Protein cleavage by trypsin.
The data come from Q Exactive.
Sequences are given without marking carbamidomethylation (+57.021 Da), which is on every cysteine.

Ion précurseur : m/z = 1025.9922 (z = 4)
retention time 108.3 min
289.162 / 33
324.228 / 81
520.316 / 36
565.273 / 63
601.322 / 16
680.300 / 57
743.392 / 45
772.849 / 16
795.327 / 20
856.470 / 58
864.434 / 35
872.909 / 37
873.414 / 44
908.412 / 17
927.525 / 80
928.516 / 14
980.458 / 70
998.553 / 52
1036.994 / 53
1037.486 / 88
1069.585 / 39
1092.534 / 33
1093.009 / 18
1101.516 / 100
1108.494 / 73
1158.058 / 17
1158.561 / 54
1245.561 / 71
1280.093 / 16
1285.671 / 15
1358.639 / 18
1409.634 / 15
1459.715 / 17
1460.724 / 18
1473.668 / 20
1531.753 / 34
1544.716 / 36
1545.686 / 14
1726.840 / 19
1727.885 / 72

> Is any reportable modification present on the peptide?
Modifications to report: none.

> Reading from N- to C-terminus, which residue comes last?
Arginine, i.e. R.

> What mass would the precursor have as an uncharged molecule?
From (m/z − 1.00728) × 4 we get 4099.940 Da.

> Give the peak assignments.
y2 = 289.16 | y4 = 565.27 | y5 = 680.30 | y6 = 795.33 | y7 = 908.41 | y9 = 1108.49 | y10 = 1245.56 | y11 = 1358.64 | y12 = 1473.67 | y13 = 1544.72 | y13++ = 772.85 | y15++ = 872.91 | y17++ = 980.46 | y18++ = 1036.99 | y19++ = 1101.52 | y20++ = 1158.06 | b5 = 601.32 | b7 = 743.39 | b8 = 856.47 | b9 = 927.53 | b10 = 998.55 | b11 = 1069.59 | b13 = 1285.67 | y19-H2O++ = 1092.53 | y19-NH3++ = 1093.01 | y15++ isotope = 873.41

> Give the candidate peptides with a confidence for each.
LKETEAALAAATDEEDQLELSQSLADLHAELDDFENR, 99%

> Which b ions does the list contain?
b5, b7, b8, b9, b10, b11 and b13.

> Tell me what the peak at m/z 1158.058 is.
The ion observed at m/z 1158.058 is y20++. It represents the last 20 residues (LELSQSLADLHAELDDFENR), charge 2+.